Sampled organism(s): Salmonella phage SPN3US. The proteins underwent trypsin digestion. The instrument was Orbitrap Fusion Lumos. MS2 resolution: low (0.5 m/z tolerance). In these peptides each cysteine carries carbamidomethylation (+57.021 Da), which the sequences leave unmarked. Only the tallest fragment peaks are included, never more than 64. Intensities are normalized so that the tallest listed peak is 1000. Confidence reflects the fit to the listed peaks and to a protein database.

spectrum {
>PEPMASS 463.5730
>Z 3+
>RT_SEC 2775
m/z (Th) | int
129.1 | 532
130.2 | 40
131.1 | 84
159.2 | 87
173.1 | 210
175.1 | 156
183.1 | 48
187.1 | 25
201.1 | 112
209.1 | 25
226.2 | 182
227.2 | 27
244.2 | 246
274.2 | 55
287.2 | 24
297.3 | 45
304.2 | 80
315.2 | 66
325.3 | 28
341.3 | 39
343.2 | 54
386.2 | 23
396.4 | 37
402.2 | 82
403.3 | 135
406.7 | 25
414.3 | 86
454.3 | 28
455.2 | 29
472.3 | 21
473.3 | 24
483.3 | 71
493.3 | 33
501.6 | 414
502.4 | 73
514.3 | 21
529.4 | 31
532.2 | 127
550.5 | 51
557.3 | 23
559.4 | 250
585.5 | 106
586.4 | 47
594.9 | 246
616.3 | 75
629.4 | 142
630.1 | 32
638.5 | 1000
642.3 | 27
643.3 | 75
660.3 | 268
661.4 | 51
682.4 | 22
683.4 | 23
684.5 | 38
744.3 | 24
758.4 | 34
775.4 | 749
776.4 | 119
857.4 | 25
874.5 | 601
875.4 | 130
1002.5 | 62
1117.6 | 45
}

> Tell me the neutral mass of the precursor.
Using (m/z − 1.00728) × 3, the mass is 1387.697 Da.

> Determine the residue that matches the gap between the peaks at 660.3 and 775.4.
The gap comes to 115.1. The residue that fits is aspartate (D), residue mass 115.0.

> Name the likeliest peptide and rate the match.
ISADKVDQEVER
Match confidence: near certain
Lower-ranked matches: -

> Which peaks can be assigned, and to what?
175.1: y1
304.2: y2
403.3: y3
532.2: y4
660.3: y5
775.4: y6
874.5: y7
1002.5: y8
501.6: y8(2+)
1117.6: y9
559.4: y9(2+)
594.9: y10(2+)
638.5: y11(2+)
201.1: b2
857.4: b8
287.2: y2-17
386.2: y3-17
514.3: y4-18
642.3: y5-18
643.3: y5-17
758.4: y6-17
629.4: y11-18(2+)
183.1: b2-18
173.1: a2
244.2: a3
661.4: y5 M+1
776.4: y6 M+1
875.4: y7 M+1

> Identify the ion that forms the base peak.
What appears at m/z 638.5 is y11(2+), namely the last 11 residues (SADKVDQEVER), charge 2+.

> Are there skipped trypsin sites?
Yes, 1: after K5.

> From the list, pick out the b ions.
b2 and b8.